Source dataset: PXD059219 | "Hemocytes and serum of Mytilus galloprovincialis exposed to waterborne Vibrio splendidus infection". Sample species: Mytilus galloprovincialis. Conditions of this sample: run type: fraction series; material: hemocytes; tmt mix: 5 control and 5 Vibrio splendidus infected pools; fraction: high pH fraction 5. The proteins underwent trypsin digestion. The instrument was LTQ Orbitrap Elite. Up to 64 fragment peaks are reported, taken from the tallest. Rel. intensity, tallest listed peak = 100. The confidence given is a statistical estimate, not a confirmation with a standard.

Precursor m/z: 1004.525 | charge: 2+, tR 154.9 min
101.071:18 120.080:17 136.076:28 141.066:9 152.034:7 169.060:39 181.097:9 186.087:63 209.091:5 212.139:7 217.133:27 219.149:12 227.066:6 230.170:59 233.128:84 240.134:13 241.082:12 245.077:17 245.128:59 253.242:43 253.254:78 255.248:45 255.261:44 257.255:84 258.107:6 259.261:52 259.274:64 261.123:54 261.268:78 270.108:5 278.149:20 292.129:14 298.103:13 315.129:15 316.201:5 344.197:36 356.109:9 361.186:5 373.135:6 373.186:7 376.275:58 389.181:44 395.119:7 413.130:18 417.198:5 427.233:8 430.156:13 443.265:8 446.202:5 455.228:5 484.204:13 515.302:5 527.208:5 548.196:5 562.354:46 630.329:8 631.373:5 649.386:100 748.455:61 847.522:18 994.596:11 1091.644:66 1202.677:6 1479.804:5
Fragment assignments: 376.275 [y1], 562.354 [y2], 649.386 [y3], 748.455 [y4], 847.522 [y5], 994.596 [y6], 1091.644 [y7], 186.087 [b2], 315.129 [b3], 430.156 [b4], 631.373 [y3-H2O], 1202.677 [y8-NH3], 169.060 [b2-NH3], 298.103 [b3-NH3], 413.130 [b4-NH3], 344.197 [int(PFV)], 373.135 [int(QED)], 373.186 [int(QPF)], 389.181 [int(PYQ)], 443.265 [int(PFVV)], 101.071 [immonium Q], 120.080 [immonium F], 136.076 [immonium Y], 230.170 [whole tag]
Best candidate: GQEDVPYQPFVVSWK[TMT6plex] (prob. 0.99)
Mods: a TMT 6/10/11-plex tag on K15 | Explained intensity: 45% | Cleavages seen: 10 of 14 | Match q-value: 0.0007 | Source protein: Secreted protein (MGAL_10B009658, A0A8B6EPU2) | Residues the ladder does not order: G1-Q2, V5-Q8